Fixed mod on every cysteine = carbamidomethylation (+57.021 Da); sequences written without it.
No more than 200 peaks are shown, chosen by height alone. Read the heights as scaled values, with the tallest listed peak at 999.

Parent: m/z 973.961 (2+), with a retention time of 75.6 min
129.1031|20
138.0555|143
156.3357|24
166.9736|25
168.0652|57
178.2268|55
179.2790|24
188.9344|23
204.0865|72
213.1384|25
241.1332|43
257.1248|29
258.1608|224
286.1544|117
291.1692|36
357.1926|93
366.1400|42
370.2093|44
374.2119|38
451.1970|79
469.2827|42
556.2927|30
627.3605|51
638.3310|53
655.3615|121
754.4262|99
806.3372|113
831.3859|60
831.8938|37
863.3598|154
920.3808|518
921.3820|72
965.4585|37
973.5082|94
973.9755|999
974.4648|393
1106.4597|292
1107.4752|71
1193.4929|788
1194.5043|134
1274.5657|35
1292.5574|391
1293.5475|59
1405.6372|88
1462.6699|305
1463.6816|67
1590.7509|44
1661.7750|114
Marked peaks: {"291.1692": "y3", "451.1970": "y4", "806.3372": "y7", "863.3598": "y8", "920.3808": "y9", "1106.4597": "y10", "1193.4929": "y11", "1292.5574": "y12", "1405.6372": "y13", "1462.6699": "y14", "1661.7750": "y16", "831.3859": "y16^2+", "286.1544": "b2", "357.1926": "b3", "655.3615": "b6", "754.4262": "b7", "129.1031": "y1-H2O", "1274.5657": "y12-H2O", "638.3310": "b6-NH3", "258.1608": "a2", "627.3605": "a6", "965.4585": "prec-NH3^2+", "257.1248": "internal AQG", "370.2093": "internal AQGL", "831.8938": "y16^2+ isotope", "921.3820": "y9 isotope", "1194.5043": "y11 isotope", "1463.6816": "y14 isotope"}
Plausible peptides:
  WVAQGLVSWGGPEECGSK, probability 99%
Formula: C86H127N23O27S
Monoisotopic mass: 1945.8992 Da
Cleavages seen: 12 of 17
Residues whose order the peaks leave open: W1-V2, P12-E14, G16-K18

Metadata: Enzymatic digestion was performed using trypsin. The instrument in this experiment was Orbitrap Fusion Lumos; ions were fragmented by HCD.